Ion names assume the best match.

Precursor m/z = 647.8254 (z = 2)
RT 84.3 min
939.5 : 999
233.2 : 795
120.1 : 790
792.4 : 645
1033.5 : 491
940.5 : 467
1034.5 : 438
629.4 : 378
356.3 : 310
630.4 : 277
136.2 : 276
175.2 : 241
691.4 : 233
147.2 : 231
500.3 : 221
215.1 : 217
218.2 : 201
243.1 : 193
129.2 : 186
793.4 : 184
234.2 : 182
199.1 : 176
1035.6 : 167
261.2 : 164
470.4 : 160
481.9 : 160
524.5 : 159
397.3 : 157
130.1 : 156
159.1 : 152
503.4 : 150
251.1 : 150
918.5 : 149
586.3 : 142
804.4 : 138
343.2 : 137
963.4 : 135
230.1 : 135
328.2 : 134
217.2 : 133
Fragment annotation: imm F at 120.1 | b1 at 130.1 | imm Y at 136.2 | y1 at 175.2 | a2 at 215.1 | b2 at 243.1 | a3 at 328.2 | b3 at 356.3 | y7²⁺ at 470.4 | y4 at 500.3 | b4 at 503.4 | y5 at 629.4 | y6 at 792.4 | y6 isotope at 793.4 | y7 at 939.5 | y7 isotope at 940.5
Matches:
1. [+27.9949]-TLIFYESTHR [0.70]
2. T[+27.9949]LIFYESTHR [0.15]
Too few site-determining ions to place the modification firmly.
Observed mass: 1293.636 Da

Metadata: The peptides result from digestion with trypsin. MS instrument: Orbitrap Fusion | fragmentation: HCD. Low-resolution MS/MS; allow 0.5 m/z on fragment masses.